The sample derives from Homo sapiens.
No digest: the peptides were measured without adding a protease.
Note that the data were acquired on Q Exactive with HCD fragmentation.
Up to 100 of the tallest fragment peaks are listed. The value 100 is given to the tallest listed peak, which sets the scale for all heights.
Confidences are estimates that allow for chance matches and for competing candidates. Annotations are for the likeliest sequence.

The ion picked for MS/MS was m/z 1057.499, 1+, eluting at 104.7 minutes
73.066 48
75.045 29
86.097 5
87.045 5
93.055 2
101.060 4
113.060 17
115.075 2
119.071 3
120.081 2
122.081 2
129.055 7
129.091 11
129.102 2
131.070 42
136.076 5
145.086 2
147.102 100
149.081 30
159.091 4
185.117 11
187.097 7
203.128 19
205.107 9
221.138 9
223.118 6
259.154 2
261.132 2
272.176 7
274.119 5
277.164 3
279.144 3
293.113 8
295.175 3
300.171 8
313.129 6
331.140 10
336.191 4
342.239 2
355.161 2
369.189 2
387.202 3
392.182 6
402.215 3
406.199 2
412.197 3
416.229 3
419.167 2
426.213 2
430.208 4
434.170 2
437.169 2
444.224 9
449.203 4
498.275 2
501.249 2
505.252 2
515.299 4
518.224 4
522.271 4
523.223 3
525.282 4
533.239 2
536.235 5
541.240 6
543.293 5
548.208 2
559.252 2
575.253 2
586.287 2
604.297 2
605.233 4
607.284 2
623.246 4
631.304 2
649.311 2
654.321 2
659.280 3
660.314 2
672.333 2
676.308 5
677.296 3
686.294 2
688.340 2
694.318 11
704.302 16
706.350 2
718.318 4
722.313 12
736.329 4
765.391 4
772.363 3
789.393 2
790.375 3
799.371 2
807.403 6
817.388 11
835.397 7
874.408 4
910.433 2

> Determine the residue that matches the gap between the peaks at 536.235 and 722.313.
Gap of 186.078 observed, consistent with residue mass 186.079 for tryptophan (W).

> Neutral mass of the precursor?
1056.492 Da, from (m/z − 1.00728) × 1.

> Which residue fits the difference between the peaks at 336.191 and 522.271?
gap=186.080; residue=tryptophan (W); residue mass=186.079

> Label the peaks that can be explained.
336.191 is y3; 522.271 is y4; 765.391 is y7; 293.113 is b2; 392.182 is b3; 449.203 is b4; 536.235 is b5; 722.313 is b6; 835.397 is b7; 518.224 is b5-H2O; 704.302 is b6-H2O; 817.388 is b7-H2O; 874.408 is b8-H2O; 694.318 is a6; 807.403 is a7; 86.097 is L/I immonium; 120.081 is F immonium; 136.076 is Y immonium; 159.091 is W immonium

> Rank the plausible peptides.
YEVGSWIGF
Match confidence: 0.99

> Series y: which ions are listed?
y3, y4 and y7.

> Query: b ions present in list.
b2, b3, b4, b5, b6 and b7.

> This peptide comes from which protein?
Very-long-chain enoyl-CoA reductase (TECR, Q9NZ01), residues 250 to 258.